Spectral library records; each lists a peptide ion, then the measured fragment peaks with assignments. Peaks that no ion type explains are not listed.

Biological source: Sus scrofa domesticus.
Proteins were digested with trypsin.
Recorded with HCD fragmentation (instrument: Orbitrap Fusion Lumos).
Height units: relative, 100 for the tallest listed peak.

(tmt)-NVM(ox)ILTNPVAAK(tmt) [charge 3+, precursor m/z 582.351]
<peaks>
230.170	100.0 = intact tag
344.213	10.5 = b1
376.276	39.7 = y1
443.282	25.3 = b2
447.313	21.8 = y2
518.350	44.1 = y3
526.319	11.4 = b3-CH4SO
590.317	43.7 = b3
617.418	10.5 = y4
639.402	12.6 = b4-CH4SO
703.400	29.4 = b4
714.470	16.9 = y5
</peaks>
Probability: 99%

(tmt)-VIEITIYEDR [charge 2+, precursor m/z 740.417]
<peaks>
136.075	14.8 = Imm-Y
158.092	7.1 = y1-NH3
175.119	38.3 = y1
230.170	100.0 = intact tag
273.119	4.7 = y2-NH3
290.145	12.4 = y2
301.243	15.7 = a1
329.238	20.3 = b1
442.322	8.5 = b2
571.365	18.5 = b3
684.449	9.8 = b4
767.486	9.0 = b5-H2O
785.497	12.7 = b5
909.466	6.3 = y7
1151.592	9.0 = y9
</peaks>
Probability: 99%